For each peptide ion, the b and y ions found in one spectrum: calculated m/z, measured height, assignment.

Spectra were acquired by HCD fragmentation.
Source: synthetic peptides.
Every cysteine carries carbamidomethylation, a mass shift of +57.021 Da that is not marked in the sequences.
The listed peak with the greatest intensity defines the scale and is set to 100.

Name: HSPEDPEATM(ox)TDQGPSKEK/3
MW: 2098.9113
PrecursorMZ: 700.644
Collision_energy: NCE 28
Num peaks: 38
147.113 4 y1
225.098 97 b2
226.100 9 b4^2
276.155 5 y2
332.140 4 b6^2
387.211 14 y7^2
396.662 5 b7^2
404.250 3 y3
432.180 4 b8^2
451.194 3 b4
482.704 3 b9^2
491.282 2 y4
495.249 6 y9^2
566.221 28 b5
568.766 5 y10^2
588.335 8 y5
619.290 11 y11^2
645.357 16 y6
654.809 10 y12^2
663.273 3 b6
664.259 2 b12^2
767.856 52 y14^2
773.415 10 y7
792.316 13 b7
825.370 8 y15^2
863.353 16 b8
888.442 9 y8
889.891 4 y16^2
938.417 100 y17^2
964.401 6 b9
977.410 4 b18^2
981.933 27 y18^2
989.490 15 y9
1136.525 7 y10
1237.573 7 y11
1308.610 3 y12
1327.511 8 b12
1534.705 4 y14

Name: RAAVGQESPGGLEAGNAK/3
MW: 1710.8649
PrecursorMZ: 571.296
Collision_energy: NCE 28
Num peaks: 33
147.113 2 y1
218.150 2 y2
228.140 1 b5^2
292.169 6 b6^2
299.183 3 b3
332.193 1 y3
351.693 1 y7^2
356.690 15 b7^2
389.214 5 y4
398.251 19 b4
400.206 10 b8^2
448.733 2 b9^2
455.272 11 b5
457.241 100 y10^2
460.251 11 y5
477.244 1 b10^2
500.757 12 y11^2
505.754 2 b11^2
583.331 29 b6
589.294 17 y6
702.378 5 y7
712.374 40 b7
759.400 12 y8
783.387 1 b17^2
799.406 59 b8
816.421 27 y9
896.458 3 b9
913.474 71 y10
953.480 1 b10
1000.506 7 y11
1010.501 5 b11
1123.585 1 b12
1129.548 2 y12

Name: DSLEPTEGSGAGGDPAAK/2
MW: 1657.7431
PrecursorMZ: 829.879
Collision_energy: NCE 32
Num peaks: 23
147.113 7 y1
203.066 15 b2
218.150 13 y2
289.187 3 y3
316.150 19 b3
386.240 100 y4
445.193 9 b4
501.267 4 y5
542.246 2 b5
558.288 7 y6
559.260 2 y13^2
607.786 53 y14^2
615.310 26 y7
672.307 1 y15^2
686.347 11 y8
743.368 24 y9
772.336 2 b7
830.400 14 y10
887.422 43 y11
1016.464 21 y12
1117.512 15 y13
1214.565 98 y14
1343.607 5 y15

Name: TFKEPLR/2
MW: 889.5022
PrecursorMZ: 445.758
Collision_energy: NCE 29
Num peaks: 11
175.119 15 y1
249.123 10 b2
288.203 1 y2
321.700 33 y5^2
377.218 1 b3
385.256 62 y3
395.235 18 y6^2
506.261 10 b4
514.298 57 y4
642.393 100 y5
789.462 5 y6

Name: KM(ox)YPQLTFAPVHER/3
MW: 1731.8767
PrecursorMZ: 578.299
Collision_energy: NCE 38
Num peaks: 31
175.119 21 y1
221.114 3 y3^2
268.630 2 b4^2
270.648 2 y4^2
276.138 4 b2
304.162 7 y2
319.174 25 y5^2
332.660 8 b5^2
354.693 6 y6^2
428.227 1 y7^2
439.201 19 b3
439.726 5 b7^2
441.220 29 y3
478.751 1 y8^2
513.260 1 b8^2
536.254 4 b4
540.289 16 y4
597.305 1 b10^2
637.342 100 y5
647.849 1 y11^2
664.312 28 b5
708.379 29 y6
777.396 8 b6
855.447 29 y7
878.444 6 b7
956.495 16 y8
1025.512 1 b8
1069.579 5 y9
1096.550 1 b9
1197.637 1 y10
1294.690 1 y11

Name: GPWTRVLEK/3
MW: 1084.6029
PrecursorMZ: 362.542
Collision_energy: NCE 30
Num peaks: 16
147.113 42 y1
155.081 31 b2
276.155 10 y2
299.658 1 b5^2
322.708 3 y5^2
341.161 2 b3
373.232 40 y6^2
389.239 5 y3
466.272 100 y7^2
488.308 4 y4
514.798 3 y8^2
598.310 2 b5
644.409 7 y5
697.378 1 b6
745.457 26 y6
931.536 3 y7

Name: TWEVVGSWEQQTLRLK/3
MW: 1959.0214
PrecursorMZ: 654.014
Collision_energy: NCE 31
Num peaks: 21
147.113 70 y1
260.197 25 y2
288.134 70 b2
416.298 13 y3
417.177 32 b3
516.245 10 b4
529.382 7 y4
601.338 7 y9^2
630.430 14 y5
644.854 62 y10^2
673.365 62 y11^2
722.899 70 y12^2
758.488 12 y6
772.433 51 y13^2
836.954 100 y14^2
886.547 22 y7
907.465 7 b15^2
1015.589 15 y8
1201.669 10 y9
1288.701 10 y10
1345.722 27 y11

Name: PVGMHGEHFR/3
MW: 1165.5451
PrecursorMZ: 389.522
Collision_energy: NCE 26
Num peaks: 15
175.119 26 y1
197.128 10 b2
230.127 5 y3^2
254.150 5 b3
322.187 10 y2
323.159 5 y5^2
385.190 3 b4
391.688 88 y6^2
457.208 11 y7^2
459.246 16 y3
485.719 90 y8^2
535.253 100 y9^2
588.289 10 y4
645.310 66 y5
782.369 15 y6

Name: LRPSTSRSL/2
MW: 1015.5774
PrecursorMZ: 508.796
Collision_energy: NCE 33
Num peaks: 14
132.102 3 y1
219.134 5 y2
270.192 22 b2
374.203 16 y7^2
399.733 11 b7^2
443.249 5 b8^2
452.254 100 y8^2
454.277 1 b4
462.267 1 y4
555.325 2 b5
563.315 2 y5
642.357 3 b6
650.347 4 y6
747.400 70 y7

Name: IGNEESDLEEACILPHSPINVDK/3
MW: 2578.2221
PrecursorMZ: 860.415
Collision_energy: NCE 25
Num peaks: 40
147.113 9 y1
171.113 9 b2
262.140 9 y2
285.156 17 b3
361.208 3 y3
414.198 20 b4
455.243 5 y8^2
475.251 6 y4
503.769 33 y9^2
543.241 18 b5
560.311 8 y10^2
616.854 2 y11^2
630.273 3 b6
685.388 13 y6
696.869 12 y12^2
732.387 13 y13^2
745.300 10 b7
772.420 11 y7
796.909 24 y14^2
858.384 4 b8
861.430 42 y15^2
909.479 7 y8
917.972 35 y16^2
975.485 30 y17^2
987.427 3 b9
1006.532 69 y9
1019.002 100 y18^2
1083.523 63 y19^2
1116.469 3 b10
1119.616 14 y10
1148.044 22 y20^2
1187.506 3 b11
1205.066 6 y21^2
1217.066 2 b22^2
1232.700 6 y11
1233.576 36 y22^2
1347.537 6 b12
1392.730 5 y12
1460.621 4 b13
1463.767 3 y13

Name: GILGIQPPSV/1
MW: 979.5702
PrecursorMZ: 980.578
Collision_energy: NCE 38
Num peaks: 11
118.086 1 y1
171.113 11 b2
205.118 9 y2
284.197 8 b3
302.171 61 y3
341.218 19 b4
399.224 100 y4
454.302 2 b5
527.282 1 y5
582.361 1 b6
679.414 1 b7

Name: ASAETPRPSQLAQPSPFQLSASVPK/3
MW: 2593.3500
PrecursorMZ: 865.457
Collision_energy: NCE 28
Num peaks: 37
147.113 5 y1
159.076 6 b2
244.166 61 y2
251.155 2 y5^2
343.234 4 y3
359.156 3 b4
430.266 5 y4
460.204 21 b5
501.303 6 y5
513.254 20 b10^2
537.303 47 y10^2
569.796 28 b11^2
580.819 7 y11^2
588.335 18 y6
605.315 27 b12^2
629.346 73 y12^2
669.344 22 b13^2
693.375 8 y13^2
701.419 15 y7
713.358 10 b7
717.870 4 b14^2
761.386 3 b15^2
810.410 5 b8
829.478 14 y8
897.442 7 b9
976.546 5 y9
1025.501 19 b10
1068.084 9 y20^2
1073.599 52 y10
1138.585 15 b11
1160.631 13 y11
1209.622 49 b12
1257.684 100 y12
1337.681 57 b13
1385.742 5 y13
1456.779 3 y14
1521.766 7 b15

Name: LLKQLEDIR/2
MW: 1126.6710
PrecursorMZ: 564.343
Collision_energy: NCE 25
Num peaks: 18
175.119 6 y1
227.175 11 b2
288.203 100 y2
355.270 6 b3
387.211 1 y6^2
403.230 7 y3
451.259 96 y7^2
483.329 13 b4
507.801 25 y8^2
532.273 10 y4
596.413 6 b5
645.357 20 y5
725.456 3 b6
773.415 35 y6
840.483 33 b7
901.510 20 y7
953.567 2 b8
1014.594 1 y8

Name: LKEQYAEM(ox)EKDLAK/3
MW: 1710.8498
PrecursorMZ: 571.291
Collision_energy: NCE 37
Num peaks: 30
147.113 100 y1
218.150 59 y2
242.186 45 b2
287.682 2 y5^2
331.234 53 y3
352.203 2 y6^2
367.198 1 b6^2
371.229 29 b3
425.721 9 y7^2
446.261 39 y4
490.242 7 y8^2
499.287 5 b4
505.237 2 b8^2
525.760 17 y9^2
574.356 31 y5
607.292 21 y10^2
671.321 6 y11^2
691.319 9 b11^2
703.398 26 y6
733.388 5 b6
735.843 13 y12^2
747.861 1 b12^2
783.379 1 b13^2
799.890 8 y13^2
850.434 17 y7
862.430 5 b7
979.477 15 y8
1050.514 19 y9
1138.509 2 b9
1213.577 13 y10